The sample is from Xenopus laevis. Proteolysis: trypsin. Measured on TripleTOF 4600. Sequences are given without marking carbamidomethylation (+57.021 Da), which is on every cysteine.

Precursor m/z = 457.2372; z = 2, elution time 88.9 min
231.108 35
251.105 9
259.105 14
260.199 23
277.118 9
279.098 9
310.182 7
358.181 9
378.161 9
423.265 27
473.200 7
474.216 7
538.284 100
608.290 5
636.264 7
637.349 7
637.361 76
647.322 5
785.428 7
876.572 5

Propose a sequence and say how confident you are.
EFVDYLK
Confidence in the match: confident, 99%

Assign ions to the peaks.
251.105 [int DY-CO], 259.105 [b2-H2O], 260.199 [y2], 277.118 [b2], 279.098 [int DY], 310.182 [y5-H2O^2+], 358.181 [b3-H2O], 423.265 [y3], 473.200 [b4-H2O], 538.284 [y4], 636.264 [b5-H2O], 637.361 [y5]

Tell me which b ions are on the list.
b2.

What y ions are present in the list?
y2, y3, y4 and y5.

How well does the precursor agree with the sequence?
With a calculated m/z of 457.2369, the error comes to +0.6 ppm.

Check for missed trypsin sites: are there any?
None.